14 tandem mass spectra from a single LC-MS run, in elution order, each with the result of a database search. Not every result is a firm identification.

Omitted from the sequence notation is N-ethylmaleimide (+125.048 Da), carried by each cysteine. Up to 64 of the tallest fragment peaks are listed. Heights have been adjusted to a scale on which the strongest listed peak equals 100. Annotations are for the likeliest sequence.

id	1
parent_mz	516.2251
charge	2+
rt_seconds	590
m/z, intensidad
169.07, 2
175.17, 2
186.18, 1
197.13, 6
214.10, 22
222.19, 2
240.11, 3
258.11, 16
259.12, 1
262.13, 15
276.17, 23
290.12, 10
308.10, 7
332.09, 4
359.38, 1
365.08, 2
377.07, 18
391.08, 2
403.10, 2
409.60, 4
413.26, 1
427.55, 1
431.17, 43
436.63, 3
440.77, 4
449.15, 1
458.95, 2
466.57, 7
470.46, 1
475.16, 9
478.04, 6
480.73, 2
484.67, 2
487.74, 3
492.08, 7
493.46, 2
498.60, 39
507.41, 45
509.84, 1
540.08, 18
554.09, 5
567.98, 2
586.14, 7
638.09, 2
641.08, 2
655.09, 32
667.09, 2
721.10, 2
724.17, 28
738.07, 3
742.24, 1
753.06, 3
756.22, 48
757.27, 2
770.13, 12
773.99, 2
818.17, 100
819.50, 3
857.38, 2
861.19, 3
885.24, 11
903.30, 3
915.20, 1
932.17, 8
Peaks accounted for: 197.13 b2-NH3 | 214.10 b2 | 290.12 y2 | 377.07 b3 | 409.60 y6++ | 466.57 y7++ | 507.41 precursor-H2O++ | 638.09 y5-NH3 | 655.09 y5 | 724.17 b6-H2O | 818.17 y6 | 932.17 y7
Suggested sequence: VNYSYDDR
Chance of being right: 0.85
Runners-up: none
Modified residues: none
Explained intensity: 45%
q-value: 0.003
Neutral mass: 1030.436 Da

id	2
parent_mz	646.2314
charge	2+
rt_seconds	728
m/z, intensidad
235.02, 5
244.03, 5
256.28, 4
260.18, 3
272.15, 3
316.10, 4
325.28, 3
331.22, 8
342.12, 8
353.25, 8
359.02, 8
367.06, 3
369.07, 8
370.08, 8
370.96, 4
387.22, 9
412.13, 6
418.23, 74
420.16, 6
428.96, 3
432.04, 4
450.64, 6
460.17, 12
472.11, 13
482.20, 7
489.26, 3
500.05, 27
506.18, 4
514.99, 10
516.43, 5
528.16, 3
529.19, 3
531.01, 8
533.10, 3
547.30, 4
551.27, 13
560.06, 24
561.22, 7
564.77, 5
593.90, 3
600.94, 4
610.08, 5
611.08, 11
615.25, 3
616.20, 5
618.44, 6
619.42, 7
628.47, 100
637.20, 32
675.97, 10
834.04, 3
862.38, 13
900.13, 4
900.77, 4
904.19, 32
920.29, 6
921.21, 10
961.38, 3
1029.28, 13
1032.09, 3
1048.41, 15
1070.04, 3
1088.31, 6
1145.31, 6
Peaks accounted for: 260.18 b3 | 370.08 b4-H2O | 432.04 y3 | 529.19 y4-H2O | 547.30 y4 | 551.27 y8-H2O++ | 560.06 y8++ | 616.20 b5 | 637.20 precursor-H2O++ | 675.97 y5 | 904.19 y6 | 1088.31 b8 | 1145.31 b9
Suggested sequence: GDSQCEDCGK
Chance of being right: 0.99
Runners-up: none
Modified residues: only the fixed ones
Explained intensity: 23%
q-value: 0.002
Neutral mass: 1290.448 Da

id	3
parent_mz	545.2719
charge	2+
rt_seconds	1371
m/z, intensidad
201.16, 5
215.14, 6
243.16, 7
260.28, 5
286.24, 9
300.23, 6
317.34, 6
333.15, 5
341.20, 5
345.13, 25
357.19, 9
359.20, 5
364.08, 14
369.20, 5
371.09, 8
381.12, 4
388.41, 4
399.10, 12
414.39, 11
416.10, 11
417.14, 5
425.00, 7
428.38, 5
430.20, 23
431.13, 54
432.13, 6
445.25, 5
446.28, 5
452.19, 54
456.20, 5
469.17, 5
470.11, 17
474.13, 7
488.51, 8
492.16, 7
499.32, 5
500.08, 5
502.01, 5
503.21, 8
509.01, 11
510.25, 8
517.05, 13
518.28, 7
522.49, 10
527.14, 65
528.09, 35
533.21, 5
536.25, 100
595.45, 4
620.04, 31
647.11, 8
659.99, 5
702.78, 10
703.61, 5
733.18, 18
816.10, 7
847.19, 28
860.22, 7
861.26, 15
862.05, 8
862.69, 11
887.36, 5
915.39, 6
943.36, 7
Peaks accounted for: 357.19 b3 | 452.19 b4-H2O | 470.11 b4 | 474.13 y4-H2O | 492.16 y4 | 509.01 b5-H2O | 527.14 b5 | 536.25 precursor-H2O++ | 620.04 y6 | 733.18 y7 | 915.39 b9
Suggested sequence: LNEIGADMAR
Chance of being right: 0.75
Runners-up: none
Neutral mass: 1088.529 Da

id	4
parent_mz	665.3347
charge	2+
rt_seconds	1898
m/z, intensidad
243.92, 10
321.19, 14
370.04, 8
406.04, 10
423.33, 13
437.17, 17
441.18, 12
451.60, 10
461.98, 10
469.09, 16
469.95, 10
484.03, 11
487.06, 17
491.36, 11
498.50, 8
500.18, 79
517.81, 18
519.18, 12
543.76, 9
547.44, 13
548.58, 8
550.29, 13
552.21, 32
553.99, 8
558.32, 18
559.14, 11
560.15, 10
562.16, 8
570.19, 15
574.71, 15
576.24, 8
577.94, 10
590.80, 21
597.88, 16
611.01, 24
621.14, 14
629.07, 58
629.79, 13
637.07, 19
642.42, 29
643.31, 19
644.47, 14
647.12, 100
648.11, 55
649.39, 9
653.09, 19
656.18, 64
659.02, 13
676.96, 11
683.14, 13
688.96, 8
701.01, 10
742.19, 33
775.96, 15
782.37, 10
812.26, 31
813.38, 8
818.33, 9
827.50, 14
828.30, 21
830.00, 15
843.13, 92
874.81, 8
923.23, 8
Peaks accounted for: 243.92 b2 | 370.04 b4-H2O | 469.09 b5-H2O | 487.06 b5 | 500.18 y4 | 543.76 y10++ | 629.07 y5 | 656.18 precursor-H2O++ | 683.14 b7-H2O | 701.01 b7 | 742.19 y6 | 812.26 b8-H2O | 813.38 b8-H2O isotope | 843.13 y7
Suggested sequence: ENSGVTLEPEVR
Chance of being right: 0.85
Runners-up: none
Modified residues: none
Explained intensity: 36%
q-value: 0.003
Neutral mass: 1328.655 Da

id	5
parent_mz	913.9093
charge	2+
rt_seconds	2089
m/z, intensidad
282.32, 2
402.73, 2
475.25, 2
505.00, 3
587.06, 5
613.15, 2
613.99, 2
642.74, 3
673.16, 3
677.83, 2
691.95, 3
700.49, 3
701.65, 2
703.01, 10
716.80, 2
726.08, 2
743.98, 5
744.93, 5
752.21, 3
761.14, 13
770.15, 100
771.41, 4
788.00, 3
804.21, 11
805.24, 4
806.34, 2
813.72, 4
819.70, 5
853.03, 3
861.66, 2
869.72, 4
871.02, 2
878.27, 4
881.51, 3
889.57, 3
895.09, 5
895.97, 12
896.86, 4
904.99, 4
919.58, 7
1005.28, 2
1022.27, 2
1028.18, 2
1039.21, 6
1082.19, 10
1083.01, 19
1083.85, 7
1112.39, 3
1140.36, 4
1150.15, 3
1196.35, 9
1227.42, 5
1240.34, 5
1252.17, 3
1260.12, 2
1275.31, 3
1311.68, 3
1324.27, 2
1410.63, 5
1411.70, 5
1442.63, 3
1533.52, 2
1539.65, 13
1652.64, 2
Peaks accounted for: no ion series assigned
Suggested sequence: none found
Neutral mass: 1825.804 Da

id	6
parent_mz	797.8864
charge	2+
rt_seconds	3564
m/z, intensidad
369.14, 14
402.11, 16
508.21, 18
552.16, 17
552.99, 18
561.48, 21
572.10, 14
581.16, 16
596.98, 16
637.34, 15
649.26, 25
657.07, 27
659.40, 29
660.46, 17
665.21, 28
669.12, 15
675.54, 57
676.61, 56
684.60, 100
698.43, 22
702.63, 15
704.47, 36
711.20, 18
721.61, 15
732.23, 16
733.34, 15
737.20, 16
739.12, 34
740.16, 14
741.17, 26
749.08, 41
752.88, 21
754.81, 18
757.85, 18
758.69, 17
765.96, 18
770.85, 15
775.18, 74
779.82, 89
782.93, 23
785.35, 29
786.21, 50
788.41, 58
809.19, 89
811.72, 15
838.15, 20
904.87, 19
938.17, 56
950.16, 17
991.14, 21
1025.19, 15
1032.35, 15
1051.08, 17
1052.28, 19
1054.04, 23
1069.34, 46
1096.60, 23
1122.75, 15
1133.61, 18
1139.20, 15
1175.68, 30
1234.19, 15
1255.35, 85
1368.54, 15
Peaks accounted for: 369.14 a4 | 508.21 b5-H2O | 596.98 y5 | 657.07 b6 | 684.60 y12++ | 741.17 y13++ | 786.21 b7 | 788.41 precursor-H2O++ | 809.19 y7 | 938.17 y8 | 1052.28 y9-NH3 | 1069.34 y9 | 1255.35 y11 | 1368.54 y12
Suggested sequence: ILIGEMEPDEGTYK
Chance of being right: 0.85
Runners-up: none
Modified residues: none
Explained intensity: 34%
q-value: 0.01
Neutral mass: 1593.758 Da

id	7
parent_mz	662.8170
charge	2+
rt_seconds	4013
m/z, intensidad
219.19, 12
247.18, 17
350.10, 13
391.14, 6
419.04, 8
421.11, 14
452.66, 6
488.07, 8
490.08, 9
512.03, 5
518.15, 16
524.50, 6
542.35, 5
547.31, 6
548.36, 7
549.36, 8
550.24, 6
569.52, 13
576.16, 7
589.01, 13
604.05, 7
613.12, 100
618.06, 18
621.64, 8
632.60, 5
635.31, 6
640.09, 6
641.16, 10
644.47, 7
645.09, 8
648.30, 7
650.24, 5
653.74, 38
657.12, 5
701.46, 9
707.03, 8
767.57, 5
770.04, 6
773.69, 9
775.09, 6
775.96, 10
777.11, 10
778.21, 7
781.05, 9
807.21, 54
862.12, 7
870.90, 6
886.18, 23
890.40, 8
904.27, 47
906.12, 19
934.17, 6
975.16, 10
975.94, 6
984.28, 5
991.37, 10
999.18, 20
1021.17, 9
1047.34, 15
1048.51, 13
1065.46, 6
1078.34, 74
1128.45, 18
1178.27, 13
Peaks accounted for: 421.11 b4-H2O | 512.03 y4 | 613.12 y10++ | 641.16 y5 | 653.74 precursor-H2O++ | 886.18 y7 | 999.18 y8 | 1047.34 b9 | 1128.45 y9 | 1178.27 b10
Suggested sequence: VPEINMEAYMK
Chance of being right: 0.95
Runners-up: none
Modified residues: none
Explained intensity: 30%
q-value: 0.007
Neutral mass: 1323.619 Da

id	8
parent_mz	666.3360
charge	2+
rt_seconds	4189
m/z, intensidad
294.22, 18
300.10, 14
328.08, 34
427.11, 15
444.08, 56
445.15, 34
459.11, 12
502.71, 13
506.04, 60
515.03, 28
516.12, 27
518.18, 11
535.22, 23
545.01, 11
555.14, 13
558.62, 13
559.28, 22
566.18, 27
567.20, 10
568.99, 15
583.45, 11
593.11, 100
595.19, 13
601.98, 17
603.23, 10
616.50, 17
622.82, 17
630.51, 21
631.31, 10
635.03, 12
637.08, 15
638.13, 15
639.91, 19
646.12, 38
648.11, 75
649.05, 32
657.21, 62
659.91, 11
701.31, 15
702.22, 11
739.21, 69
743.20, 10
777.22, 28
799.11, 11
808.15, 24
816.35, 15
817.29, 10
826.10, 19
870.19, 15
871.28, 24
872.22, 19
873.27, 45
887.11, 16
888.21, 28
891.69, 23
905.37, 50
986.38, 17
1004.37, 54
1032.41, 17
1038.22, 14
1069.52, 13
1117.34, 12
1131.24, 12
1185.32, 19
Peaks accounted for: 328.08 b2 | 427.11 b3 | 502.71 y9++ | 506.04 y4 | 555.14 b4 | 593.11 y5 | 657.21 precursor-H2O++ | 739.21 b6 | 777.22 y7 | 905.37 y8 | 986.38 y9-H2O | 1004.37 y9 | 1185.32 b10
Suggested sequence: VCVQLASPDFK
Chance of being right: 0.95
Runners-up: none
Modified residues: only the fixed ones
Explained intensity: 35%
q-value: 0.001
Neutral mass: 1330.657 Da

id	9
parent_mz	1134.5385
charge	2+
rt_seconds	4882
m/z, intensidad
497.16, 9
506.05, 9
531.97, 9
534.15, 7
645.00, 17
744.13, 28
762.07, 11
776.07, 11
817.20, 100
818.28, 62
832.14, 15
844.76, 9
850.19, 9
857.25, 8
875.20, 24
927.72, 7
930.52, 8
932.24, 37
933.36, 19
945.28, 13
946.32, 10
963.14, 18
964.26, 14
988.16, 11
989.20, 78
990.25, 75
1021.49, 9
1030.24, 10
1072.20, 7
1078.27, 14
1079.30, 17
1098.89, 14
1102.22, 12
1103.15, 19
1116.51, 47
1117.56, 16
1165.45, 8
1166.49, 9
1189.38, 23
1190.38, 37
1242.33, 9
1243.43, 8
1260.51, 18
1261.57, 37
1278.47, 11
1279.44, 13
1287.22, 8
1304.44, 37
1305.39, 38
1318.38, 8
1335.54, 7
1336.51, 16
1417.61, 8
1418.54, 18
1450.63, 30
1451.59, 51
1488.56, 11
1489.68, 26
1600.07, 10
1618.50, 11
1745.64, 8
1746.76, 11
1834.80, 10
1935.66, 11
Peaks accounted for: no ion series assigned
Suggested sequence: unknown
Neutral mass: 2267.062 Da

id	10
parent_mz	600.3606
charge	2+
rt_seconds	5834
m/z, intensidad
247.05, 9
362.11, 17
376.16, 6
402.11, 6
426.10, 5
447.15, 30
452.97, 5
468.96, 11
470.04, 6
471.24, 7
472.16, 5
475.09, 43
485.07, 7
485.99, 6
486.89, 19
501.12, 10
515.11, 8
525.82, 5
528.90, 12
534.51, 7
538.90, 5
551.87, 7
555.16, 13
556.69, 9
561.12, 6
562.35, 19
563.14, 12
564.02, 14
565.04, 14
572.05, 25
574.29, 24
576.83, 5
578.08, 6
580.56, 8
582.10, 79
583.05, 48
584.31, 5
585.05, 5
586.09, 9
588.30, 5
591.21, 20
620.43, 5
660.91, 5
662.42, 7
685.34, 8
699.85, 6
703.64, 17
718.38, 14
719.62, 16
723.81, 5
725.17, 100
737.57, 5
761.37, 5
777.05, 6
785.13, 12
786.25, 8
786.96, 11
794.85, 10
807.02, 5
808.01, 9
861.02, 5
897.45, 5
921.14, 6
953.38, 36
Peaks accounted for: 247.05 b2 | 362.11 b3 | 402.11 y4 | 447.15 a4 | 475.09 b4 | 515.11 y5 | 572.05 b5 | 591.21 precursor-H2O++ | 685.34 b6 | 725.17 y7 | 897.45 b8 | 953.38 y9
Suggested sequence: FVDIPIIVAGR
Chance of being right: 0.80
Runners-up: none
Neutral mass: 1198.707 Da

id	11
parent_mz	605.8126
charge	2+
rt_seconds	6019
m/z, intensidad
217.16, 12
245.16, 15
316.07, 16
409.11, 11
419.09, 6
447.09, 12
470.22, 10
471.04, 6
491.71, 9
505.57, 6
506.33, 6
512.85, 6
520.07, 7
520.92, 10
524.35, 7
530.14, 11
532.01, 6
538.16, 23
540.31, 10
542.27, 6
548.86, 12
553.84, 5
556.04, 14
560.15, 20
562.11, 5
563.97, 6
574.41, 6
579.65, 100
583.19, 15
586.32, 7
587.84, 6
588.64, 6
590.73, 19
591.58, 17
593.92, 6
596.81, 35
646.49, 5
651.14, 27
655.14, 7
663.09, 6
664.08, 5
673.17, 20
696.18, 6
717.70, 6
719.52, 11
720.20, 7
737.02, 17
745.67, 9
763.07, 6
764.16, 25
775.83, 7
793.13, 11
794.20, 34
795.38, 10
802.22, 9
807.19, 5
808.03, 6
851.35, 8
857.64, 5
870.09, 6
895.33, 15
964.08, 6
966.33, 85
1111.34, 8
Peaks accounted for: no ion series assigned
Suggested sequence: no peptide assigned
Neutral mass: 1209.611 Da

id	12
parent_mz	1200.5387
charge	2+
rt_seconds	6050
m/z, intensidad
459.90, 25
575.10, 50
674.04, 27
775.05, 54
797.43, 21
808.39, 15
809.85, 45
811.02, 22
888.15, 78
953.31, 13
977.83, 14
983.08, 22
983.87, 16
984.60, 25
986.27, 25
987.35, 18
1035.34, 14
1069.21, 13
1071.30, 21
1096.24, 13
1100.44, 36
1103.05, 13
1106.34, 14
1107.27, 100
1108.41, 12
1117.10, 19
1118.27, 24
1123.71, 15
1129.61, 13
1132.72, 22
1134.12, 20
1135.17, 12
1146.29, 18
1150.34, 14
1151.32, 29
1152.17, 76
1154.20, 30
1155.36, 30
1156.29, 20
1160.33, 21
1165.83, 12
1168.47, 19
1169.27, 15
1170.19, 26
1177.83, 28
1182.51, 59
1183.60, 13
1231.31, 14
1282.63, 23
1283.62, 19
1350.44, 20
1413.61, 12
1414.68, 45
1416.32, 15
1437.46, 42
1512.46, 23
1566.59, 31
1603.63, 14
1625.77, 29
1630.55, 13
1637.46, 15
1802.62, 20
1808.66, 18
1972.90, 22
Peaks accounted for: 459.90 y3 | 575.10 y4 | 674.04 y5 | 775.05 y6 | 888.15 y7 | 1071.30 y9-NH3 | 1350.44 y11 | 1413.61 b13 | 1437.46 y12 | 1512.46 b14 | 1566.59 y13 | 1625.77 b15 | 1637.46 y14 | 1808.66 y16
Suggested sequence: IYDAEGNAESFDTVLTVDGCR
Chance of being right: 0.98
Runners-up: none
Modified residues: only the fixed ones
Explained intensity: 28%
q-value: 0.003
Neutral mass: 2399.063 Da

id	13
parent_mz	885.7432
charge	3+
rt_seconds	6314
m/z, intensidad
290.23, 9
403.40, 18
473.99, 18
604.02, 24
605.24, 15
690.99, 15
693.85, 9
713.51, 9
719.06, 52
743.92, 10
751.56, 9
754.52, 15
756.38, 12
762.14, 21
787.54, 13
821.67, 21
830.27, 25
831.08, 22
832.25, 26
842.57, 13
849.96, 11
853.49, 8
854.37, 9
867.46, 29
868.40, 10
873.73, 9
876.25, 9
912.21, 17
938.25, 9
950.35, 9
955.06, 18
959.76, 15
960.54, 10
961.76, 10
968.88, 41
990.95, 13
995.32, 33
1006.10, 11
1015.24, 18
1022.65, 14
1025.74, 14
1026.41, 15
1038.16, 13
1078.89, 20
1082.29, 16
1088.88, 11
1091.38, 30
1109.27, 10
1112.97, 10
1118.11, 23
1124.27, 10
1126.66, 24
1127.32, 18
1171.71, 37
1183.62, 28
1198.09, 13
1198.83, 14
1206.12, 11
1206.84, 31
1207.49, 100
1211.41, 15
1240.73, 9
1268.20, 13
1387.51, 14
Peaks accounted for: no ion series assigned
Suggested sequence: none found
Neutral mass: 2654.208 Da

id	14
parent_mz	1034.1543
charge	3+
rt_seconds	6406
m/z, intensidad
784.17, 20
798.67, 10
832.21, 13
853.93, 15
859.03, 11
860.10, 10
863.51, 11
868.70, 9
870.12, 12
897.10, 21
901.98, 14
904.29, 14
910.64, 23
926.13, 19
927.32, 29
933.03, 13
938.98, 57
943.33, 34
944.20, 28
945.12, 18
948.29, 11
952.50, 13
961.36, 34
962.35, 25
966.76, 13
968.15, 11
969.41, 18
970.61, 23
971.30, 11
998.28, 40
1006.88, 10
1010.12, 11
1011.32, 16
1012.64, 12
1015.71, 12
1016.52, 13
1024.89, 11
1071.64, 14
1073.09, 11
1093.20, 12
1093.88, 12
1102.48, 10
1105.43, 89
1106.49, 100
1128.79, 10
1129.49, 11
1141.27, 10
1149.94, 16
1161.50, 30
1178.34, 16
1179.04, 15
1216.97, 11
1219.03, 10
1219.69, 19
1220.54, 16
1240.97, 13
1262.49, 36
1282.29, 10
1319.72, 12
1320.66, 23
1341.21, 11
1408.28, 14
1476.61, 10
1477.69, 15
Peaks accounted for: 784.17 y7 | 943.33 y25+++ | 961.36 b18-H2O++ | 970.61 b18++ | 998.28 y9 | 1102.48 b20++ | 1161.50 y10 | 1240.97 y22++ | 1262.49 y11 or b12 | 1341.21 y24++ | 1476.61 y13 | 1477.69 b27++ or b14
Suggested sequence: TGNFTVGDLGHYNTFTITYTINTSGYDK
Chance of being right: 0.90
Runners-up: none
Modified residues: none
Explained intensity: 23%
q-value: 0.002
Neutral mass: 3099.441 Da

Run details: Digestion of the proteins employed trypsin. The measurements used Orbitrap Fusion Lumos as the mass spectrometer and CID for fragmentation. Fragments were measured at unit resolution, so match them within 0.5 m/z.